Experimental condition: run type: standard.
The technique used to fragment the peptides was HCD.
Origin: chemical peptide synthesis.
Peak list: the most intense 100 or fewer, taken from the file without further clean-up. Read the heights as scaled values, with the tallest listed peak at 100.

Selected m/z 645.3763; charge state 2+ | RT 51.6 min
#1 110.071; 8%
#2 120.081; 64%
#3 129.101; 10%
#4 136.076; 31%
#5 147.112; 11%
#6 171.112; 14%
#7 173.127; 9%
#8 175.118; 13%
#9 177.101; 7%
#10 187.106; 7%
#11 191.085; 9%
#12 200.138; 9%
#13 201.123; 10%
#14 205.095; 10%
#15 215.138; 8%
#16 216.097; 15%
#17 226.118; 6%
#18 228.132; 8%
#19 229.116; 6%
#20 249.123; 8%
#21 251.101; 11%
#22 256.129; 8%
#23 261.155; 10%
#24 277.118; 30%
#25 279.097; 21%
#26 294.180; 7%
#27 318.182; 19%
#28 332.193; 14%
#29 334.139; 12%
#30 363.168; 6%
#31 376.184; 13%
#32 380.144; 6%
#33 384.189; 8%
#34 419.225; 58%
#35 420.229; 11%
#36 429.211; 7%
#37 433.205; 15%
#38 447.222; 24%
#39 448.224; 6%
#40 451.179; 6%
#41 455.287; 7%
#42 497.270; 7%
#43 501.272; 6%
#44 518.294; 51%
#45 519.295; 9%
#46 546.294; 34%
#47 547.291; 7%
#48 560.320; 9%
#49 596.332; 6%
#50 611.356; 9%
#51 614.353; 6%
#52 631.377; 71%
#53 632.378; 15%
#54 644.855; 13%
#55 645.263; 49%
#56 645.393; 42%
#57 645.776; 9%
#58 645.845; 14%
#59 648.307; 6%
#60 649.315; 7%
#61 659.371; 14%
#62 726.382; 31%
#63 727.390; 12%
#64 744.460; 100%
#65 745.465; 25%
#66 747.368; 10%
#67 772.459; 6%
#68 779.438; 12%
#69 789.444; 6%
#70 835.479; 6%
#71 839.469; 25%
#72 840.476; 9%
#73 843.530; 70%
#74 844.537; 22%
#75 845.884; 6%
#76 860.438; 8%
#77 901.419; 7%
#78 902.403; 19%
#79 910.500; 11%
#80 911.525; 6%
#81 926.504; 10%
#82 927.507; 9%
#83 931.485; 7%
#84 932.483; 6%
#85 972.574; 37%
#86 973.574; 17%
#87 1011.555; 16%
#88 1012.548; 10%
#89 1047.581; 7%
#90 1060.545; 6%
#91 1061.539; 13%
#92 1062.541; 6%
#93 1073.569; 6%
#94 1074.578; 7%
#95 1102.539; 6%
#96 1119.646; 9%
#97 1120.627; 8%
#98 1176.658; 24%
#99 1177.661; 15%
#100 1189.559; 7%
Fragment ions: 147.112 [y1], 261.155 [y2], 332.193 [y3], 419.225 [y4], 518.294 [y5], 631.377 [y6], 744.460 [y7], 843.530 [y8], 972.574 [y9], 1119.646 [y10], 560.320 [y10(2+)], 1176.658 [y11], 171.112 [b2], 318.182 [b3], 447.222 [b4], 546.294 [b5], 659.371 [b6], 772.459 [b7], 129.101 [y1-H2O], 501.272 [y5-NH3], 614.353 [y6-NH3], 429.211 [b4-H2O], 177.101 [internal-GF-CO], 187.106 [internal-VS], 201.123 [internal-EV-CO], 205.095 [internal-GF], 229.116 [internal-EV], 249.123 [internal-FE-CO], 277.118 [internal-FE], 334.139 [internal-GFE], 376.184 [internal-FEV], 433.205 [internal-GFEV], 455.287 [internal-EVIL], 120.081 [imm F], 420.229 [y4 13C], 448.224 [b4 13C], 519.295 [y5 13C], 632.378 [y6 13C], 745.465 [y7 13C], 844.537 [y8 13C], 973.574 [y9 13C], 1177.661 [y11 13C]
Proposed peptides:
#1 LGFEVILVSANK, 0.99
Modified residues: none
Chemical formula: C60H100N14O17
Monoisotopic mass: 1288.7391 Da
Precursor error: -0.8 ppm
Share of listed intensity explained: 58%
Neutral mass: 1288.738 Da